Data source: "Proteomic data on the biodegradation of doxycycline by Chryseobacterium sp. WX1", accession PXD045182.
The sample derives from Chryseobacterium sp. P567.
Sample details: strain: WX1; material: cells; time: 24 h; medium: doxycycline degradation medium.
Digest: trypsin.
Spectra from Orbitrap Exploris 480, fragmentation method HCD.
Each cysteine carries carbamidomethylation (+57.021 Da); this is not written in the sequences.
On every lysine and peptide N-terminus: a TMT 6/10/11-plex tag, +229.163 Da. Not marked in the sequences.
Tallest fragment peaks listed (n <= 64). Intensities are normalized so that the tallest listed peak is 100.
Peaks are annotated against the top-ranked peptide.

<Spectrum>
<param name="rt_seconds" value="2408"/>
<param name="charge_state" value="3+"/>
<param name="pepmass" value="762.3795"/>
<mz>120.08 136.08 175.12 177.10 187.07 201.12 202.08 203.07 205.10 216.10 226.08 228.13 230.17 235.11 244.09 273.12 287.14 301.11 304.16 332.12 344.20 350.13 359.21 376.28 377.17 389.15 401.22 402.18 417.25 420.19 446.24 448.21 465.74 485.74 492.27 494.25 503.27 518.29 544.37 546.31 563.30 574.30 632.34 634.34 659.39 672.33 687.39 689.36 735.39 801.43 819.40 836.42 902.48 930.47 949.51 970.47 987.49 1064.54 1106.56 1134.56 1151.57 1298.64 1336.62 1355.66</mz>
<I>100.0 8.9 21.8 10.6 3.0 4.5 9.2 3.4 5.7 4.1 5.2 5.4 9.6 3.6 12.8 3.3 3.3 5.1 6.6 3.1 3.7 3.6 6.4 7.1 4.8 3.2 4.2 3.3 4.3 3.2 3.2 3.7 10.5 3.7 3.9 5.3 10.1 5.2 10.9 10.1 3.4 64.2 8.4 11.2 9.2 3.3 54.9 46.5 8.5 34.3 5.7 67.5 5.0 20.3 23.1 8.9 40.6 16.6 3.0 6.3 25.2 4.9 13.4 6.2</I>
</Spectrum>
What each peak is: {"y1 +R": 175.12, "y2 +E": 304.16, "y3 +I": 417.25, "y4 +T": 518.29, "y5 +N": 632.34, "y6 +G": 689.36, "y7 +F": 836.42, "y8 +I": 949.51, "y9 +D": 1064.54, "y10 +S": 1151.57, "y11 +F": 1298.64, "y12 +G": 1355.66, "b1 +E": 359.21, "b2 +S": 446.24, "b3 +G": 503.27, "b4 +A": 574.30, "b5 +L": 687.39, "b6 +N": 801.43, "b7 +E": 930.47, "b8 +G": 987.49, "b9 +F": 1134.56, "b11 +SD": 1336.62, "y2-17": 287.14, "y6-17": 672.33, "y7-17": 819.40, "b8-17": 970.47, "a4": 546.31, "a5": 659.39, "a7": 902.48, "a9": 1106.56, "int. GF-28": 177.10, "int. EG": 187.07, "int. SD": 203.07, "int. GF": 205.10, "int. NT": 216.10, "int. NE-18": 226.08, "int. LN": 228.13, "int. FS": 235.11, "int. NE": 244.09, "int. GNT": 273.12, "int. NEG": 301.11, "int. FSD-18": 332.12, "int. FSD": 350.13, "int. FGNT": 420.19, "imm. F": 120.08, "intact tag": 230.17}
Peptide call: ESGALNEGFSDIFGNTIER
ID confidence: confident, 99%
Close rivals: none
Modified residues: only the fixed ones
Formula: C96[13C]4H154N25[15N]O35
Share of listed intensity explained: 87%
Cleavages seen: 18 of 18
Protein match: Neutral metalloproteinase (EU348_06000, A0A411DK83)
Position in protein: 389-407
Measured neutral mass: 2284.117 Da
Stretches of unproven order: none